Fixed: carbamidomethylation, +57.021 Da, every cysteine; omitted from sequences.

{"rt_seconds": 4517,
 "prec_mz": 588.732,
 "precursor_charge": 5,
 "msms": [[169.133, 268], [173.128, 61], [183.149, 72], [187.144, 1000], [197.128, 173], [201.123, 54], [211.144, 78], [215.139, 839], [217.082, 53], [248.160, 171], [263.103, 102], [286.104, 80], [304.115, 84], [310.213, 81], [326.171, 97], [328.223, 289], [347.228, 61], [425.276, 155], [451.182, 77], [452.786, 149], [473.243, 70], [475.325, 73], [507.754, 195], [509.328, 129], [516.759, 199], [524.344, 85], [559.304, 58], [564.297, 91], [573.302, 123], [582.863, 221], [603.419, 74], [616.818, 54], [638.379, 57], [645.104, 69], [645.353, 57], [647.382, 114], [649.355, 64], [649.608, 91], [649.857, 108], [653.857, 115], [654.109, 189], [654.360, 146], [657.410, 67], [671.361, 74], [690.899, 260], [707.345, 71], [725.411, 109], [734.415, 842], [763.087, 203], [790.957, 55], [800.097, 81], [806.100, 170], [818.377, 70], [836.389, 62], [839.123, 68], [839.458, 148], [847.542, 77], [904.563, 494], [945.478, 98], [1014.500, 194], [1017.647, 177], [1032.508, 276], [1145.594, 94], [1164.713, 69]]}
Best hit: TLLPVETSRFQSISSEFLGLMKKVTK [near certain]
Calculated mass: 2938.6202 Da
Share of listed intensity explained: 70%
Backbone bonds with an ion: 17 of 25
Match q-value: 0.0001
Measured neutral mass: 2938.624 Da
Identified fragments: [(173.13, "int SI-CO"), (183.15, "int LP-CO"), (187.14, "a2"), (197.13, "b2-H2O"), (201.12, "int SI"), (211.14, "int LP"), (215.14, "b2"), (217.08, "int SE"), (248.16, "y2"), (286.10, "int SSE-H2O"), (304.12, "int SSE"), (310.21, "b3-H2O"), (326.17, "int PVE"), (328.22, "b3"), (347.23, "y3"), (425.28, "b4"), (451.18, "int SSEF"), (452.79, "y8^2"), (475.33, "y4"), (509.33, "y9^2"), (524.34, "b5"), (582.86, "y10^2"), (603.42, "y5"), (638.38, "y11-H2O^2"), (647.38, "y11^2"), (671.36, "b12-H2O^2"), (690.90, "y12^2"), (725.41, "y13-H2O^2"), (734.42, "y13^2"), (763.09, "y20^3"), (790.96, "y14^2"), (806.10, "y21^3"), (839.12, "y22^3"), (839.46, "y22^3 13C"), (847.54, "y7"), (904.56, "y8"), (1017.65, "y9"), (1164.71, "y10")]

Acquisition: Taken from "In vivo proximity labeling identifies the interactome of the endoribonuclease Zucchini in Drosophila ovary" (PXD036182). Species: Drosophila melanogaster. TurboID proximity labeling in Drosophila ovaries was used to map the proximal proteome of the piRNA biogenesis endoribonuclease Zucchini (Zuc). Biotinylated peptides from ovaries expressing Zuc-TurboID were compared with a control TurboID construct, here a nuclear export signal (NES) TurboID. Sample details: material: ovary; genotype: transgenic Zucchini-TurboID; treatment: bait: Zucchini-TurboID; extract: streptavidin-enriched biotinylated peptides. The digest was prepared with trypsin. Fragment spectra were generated by HCD and measured on Orbitrap Eclipse.